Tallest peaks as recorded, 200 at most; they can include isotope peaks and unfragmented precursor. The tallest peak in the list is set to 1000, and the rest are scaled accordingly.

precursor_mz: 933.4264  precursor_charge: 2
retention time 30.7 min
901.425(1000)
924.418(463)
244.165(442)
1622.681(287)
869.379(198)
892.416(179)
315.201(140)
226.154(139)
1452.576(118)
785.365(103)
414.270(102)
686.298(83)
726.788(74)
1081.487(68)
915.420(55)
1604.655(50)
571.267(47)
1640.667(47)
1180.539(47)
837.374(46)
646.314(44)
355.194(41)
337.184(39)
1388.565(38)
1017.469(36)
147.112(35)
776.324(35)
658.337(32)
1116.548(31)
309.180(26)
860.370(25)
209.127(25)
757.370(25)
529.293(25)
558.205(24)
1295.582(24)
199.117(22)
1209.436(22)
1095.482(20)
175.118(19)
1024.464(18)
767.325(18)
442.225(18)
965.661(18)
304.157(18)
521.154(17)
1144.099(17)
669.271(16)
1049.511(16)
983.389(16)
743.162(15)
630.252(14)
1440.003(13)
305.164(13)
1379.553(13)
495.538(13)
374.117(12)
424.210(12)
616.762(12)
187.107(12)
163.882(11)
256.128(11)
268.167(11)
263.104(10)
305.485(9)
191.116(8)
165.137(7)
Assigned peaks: 147.11 -> y1 +K; 244.17 -> y2 +P; 315.20 -> y3 +A; 414.27 -> y4 +V; 529.29 -> y5 +D; 658.34 -> y6 +E; 1081.49 -> y9 +FM[Oxidation]E; 1180.54 -> y10 +V; 1295.58 -> y11 +D; 1640.67 -> y14 +ESE; 869.38 -> y15++ +P; 226.15 -> b2 +KP; 355.19 -> b3 +E; 442.23 -> b4 +S; 571.27 -> b5 +E; 686.30 -> b6 +D; 785.37 -> b7 +V; 669.27 -> b11++; 1452.58 -> b12 +D; 726.79 -> b12++; 776.32 -> b13++ +V; 1622.68 -> b14 +A; 860.37 -> b15++ +P; 1116.55 -> y10-CH4SO; 837.37 -> y15-CH4SO++; 209.13 -> b2-NH3; 337.18 -> b3-H2O; 424.21 -> b4-H2O; 915.42 -> b8-NH3; 767.33 -> b13-H2O++; 1604.66 -> b14-H2O; 757.37 -> a7; 901.43 -> p-CH4SO++; 924.42 -> p-H2O++; 374.12 -> int. EED; 521.15 -> int. M[Oxidation]EED; 558.21 -> int. PESED
Top hit: KPESEDVFM[Oxidation]EEDVAPK [0.99]
Elemental formula: C80H124N18O31S
Theoretical neutral mass: 1864.8401 Da
Intensity explained: 85%
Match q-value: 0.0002
Precursor neutral mass: 1864.838 Da

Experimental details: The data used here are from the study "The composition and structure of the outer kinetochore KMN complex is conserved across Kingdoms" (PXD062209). The sample was taken from Arabidopsis thaliana. Sample conditions: material: cell suspension culture; extract: GSrhino affinity purification, on-bead digest. Digestion enzyme: trypsin. Tandem mass spectra were obtained on Q Exactive.